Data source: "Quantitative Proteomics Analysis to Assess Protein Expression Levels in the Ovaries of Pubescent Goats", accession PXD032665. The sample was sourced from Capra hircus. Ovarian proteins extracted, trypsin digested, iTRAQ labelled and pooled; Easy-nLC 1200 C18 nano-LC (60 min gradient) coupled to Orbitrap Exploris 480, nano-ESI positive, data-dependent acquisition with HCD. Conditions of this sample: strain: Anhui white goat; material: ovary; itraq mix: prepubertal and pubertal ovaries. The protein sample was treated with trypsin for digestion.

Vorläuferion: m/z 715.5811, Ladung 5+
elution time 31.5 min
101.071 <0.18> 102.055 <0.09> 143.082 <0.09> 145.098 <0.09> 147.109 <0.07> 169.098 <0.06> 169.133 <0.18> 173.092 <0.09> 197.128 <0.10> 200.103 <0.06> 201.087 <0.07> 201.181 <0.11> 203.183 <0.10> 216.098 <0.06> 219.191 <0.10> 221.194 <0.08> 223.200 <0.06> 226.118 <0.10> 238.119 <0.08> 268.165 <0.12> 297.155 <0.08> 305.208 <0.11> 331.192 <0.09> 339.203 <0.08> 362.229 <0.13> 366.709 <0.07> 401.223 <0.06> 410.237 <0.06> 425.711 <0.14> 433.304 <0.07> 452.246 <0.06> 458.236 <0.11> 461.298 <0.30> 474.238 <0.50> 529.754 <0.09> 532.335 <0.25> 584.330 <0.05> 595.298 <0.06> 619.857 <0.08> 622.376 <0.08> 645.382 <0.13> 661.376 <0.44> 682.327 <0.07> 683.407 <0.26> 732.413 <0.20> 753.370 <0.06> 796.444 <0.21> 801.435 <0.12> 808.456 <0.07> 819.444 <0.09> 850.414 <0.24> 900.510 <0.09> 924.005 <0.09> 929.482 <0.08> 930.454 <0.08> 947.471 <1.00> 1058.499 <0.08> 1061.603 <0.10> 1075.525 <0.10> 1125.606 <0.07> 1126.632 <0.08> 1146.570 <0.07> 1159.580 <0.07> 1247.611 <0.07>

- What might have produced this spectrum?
  [iTRAQ8plex]-GVAEASQPDK[iTRAQ8plex]PSAPVAAAATAQPPASHGPER
Chance of being right: 0.99

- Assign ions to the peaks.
  y4 (458.236) | y5 +H (595.298) | y6 +S (682.327) | y7 +A (753.370) | y8 +P (850.414) | y8^2 (425.711) | y9 +P (947.471) | y9^2 (474.238) | y10 +Q (1075.525) | y11 +A (1146.570) | y12 +T (1247.611) | b1 +[iTRAQ8plex]-G (362.229) | b2 +V (461.298) | b3 +A (532.335) | b4 +E (661.376) | b5 +A (732.413) | b6 +S (819.444) | b9 +QPD (1159.580) | b10^2 +K[iTRAQ8plex] (796.444) | b13^2 +PSA (924.005) | y9-NH3 (930.454) | y10-NH3 (1058.499) | y10-NH3^2 (529.754) | b6-H2O (801.435) | b7-H2O (929.482) | a2 (433.304) | internal AA (143.082) | internal AT-CO (145.098) | internal AP (169.098) | internal PV-CO (169.133) | internal AT (173.092) | internal PV (197.128) | internal AQ (200.103) | internal AE (201.087) | internal SQ (216.098) | internal QP (226.118) | internal APV (268.165) | internal AQP (297.155) | internal APVA (339.203) | internal PVAAA (410.237) | internal PSAPV (452.246) | internal PDK[iTRAQ8plex] (645.382) | internal PDK[iTRAQ8plex]PSA (900.510) | immonium Q (101.071) | immonium E (102.055)

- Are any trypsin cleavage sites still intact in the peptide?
  Zero missed sites.

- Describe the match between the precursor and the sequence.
  -3.0 ppm, based on a calculated m/z of 715.5832.